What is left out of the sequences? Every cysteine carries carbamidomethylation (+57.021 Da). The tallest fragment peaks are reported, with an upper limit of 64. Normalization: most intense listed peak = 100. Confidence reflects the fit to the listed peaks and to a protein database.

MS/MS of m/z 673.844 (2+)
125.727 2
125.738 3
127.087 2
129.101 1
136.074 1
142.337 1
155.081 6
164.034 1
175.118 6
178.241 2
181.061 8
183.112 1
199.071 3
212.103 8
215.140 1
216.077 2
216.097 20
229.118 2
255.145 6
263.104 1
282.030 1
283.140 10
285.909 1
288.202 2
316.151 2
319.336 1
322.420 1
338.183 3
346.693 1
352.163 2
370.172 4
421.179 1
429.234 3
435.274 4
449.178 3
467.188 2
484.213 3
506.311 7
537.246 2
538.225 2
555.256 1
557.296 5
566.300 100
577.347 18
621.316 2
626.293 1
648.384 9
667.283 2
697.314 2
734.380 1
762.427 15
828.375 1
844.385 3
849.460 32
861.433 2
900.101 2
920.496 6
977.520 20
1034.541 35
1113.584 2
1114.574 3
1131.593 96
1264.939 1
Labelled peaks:
- 175.118: y1 +R
- 288.202: y2 +I
- 435.274: y3 +F
- 506.311: y4 +A
- 577.347: y5 +A
- 648.384: y6 +A
- 762.427: y7 +N
- 849.460: y8 +S
- 920.496: y9 +A
- 977.520: y10 +G
- 1034.541: y11 +G
- 1131.593: y12 +P
- 566.300: y12^2
- 216.097: b2 +SQ
- 370.172: b4 +PG
- 1113.584: y12-18
- 1114.574: y12-17
- 557.296: y12-18^2
- 199.071: b2-17
- 352.163: b4-18
- 127.087: internal PG-28
- 155.081: internal PG
- 212.103: internal PGG
- 283.140: internal QPG
- 484.213: internal PGGASN
Potential peptides:
1. SQPGGASNAAAFIR - 0.99
Calculated monoisotopic mass: 1345.6739 Da; Backbone bonds with an ion: 12 of 13; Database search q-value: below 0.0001; Protein: 26S proteasome non-ATPase regulatory subunit 1 (rpn-2, Q18115); Organism: Caenorhabditis elegans; Precursor neutral mass: 1345.673 Da; Residues the ladder does not order: S1-Q2

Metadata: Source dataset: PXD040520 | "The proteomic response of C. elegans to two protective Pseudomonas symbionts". Organism of origin: Caenorhabditis elegans. The study asks how two protective Pseudomonas isolates from the natural C. elegans microbiota change the host proteome. Wild-type worms were raised on peptone-free medium plates with lawns of P. lurida MYb11, P. fluorescens MYb115 or the control E. coli OP50, and were harvested as young adults, with four biological replicates per diet. Proteolytic enzyme: trypsin. Peptides were fragmented with HCD and the spectra were recorded on Orbitrap Fusion Lumos.